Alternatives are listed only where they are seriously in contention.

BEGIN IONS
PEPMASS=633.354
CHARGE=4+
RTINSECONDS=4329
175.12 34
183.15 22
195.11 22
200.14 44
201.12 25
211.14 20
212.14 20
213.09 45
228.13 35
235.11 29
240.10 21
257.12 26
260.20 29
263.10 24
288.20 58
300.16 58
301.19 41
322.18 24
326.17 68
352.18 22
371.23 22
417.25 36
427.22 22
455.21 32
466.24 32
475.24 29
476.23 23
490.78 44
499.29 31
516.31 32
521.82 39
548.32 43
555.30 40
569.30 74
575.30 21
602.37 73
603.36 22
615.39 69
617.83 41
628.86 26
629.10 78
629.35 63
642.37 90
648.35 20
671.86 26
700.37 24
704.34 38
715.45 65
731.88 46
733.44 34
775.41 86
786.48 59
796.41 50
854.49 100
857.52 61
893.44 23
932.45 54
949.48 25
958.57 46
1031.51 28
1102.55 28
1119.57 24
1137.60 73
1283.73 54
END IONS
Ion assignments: y(1) (175.12); internal-AK (200.14); internal-PD (213.09); internal-QV (228.13); b(2)-NH3 (240.10); b(2) (257.12); y(2) (288.20); internal-PDL (326.17); b(6)-H2O 2+ (352.18); y(3) (417.25); internal-PDLT (427.22); b(8)-H2O 2+ (466.24); b(8) 2+ (475.24); b(4)-NH3 (476.23); internal-ALK[Carbamidomethyl]E (499.29); internal-PDLTAA (569.30); b(5)-NH3 (575.30); y(4) (602.37); parent-H2O 4+ (628.86); parent-NH3 4+ (629.10); parent-NH3 4+ isotope (629.35); y(11) 2+ (642.37); b(6)-NH3 (704.34); y(5) (715.45); y(6) (786.48); y(7) (857.52); b(8)-NH3 (932.45); b(8) (949.48); y(8) (958.57); b(9)-NH3 (1031.51); b(10)-NH3 (1102.55); b(10) (1119.57); y(11) (1283.73)
Proposed peptide: QQVHVELDVAKPDLTAALK[Carbamidomethyl]EIR (good)
Mods: carbamidomethylation on K19; Backbone bonds with an ion: 12 of 21; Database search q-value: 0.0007; Source protein: Glial fibrillary acidic protein (GFAP, P14136); Position in protein: 218-239; Species: Homo sapiens

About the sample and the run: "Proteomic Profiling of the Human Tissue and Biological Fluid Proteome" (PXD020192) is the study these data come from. Derived from Homo sapiens. Experimental condition: material: medulla oblongata; clinical group: normal. The digestion used trypsin. Recorded with HCD fragmentation (instrument: Q Exactive HF).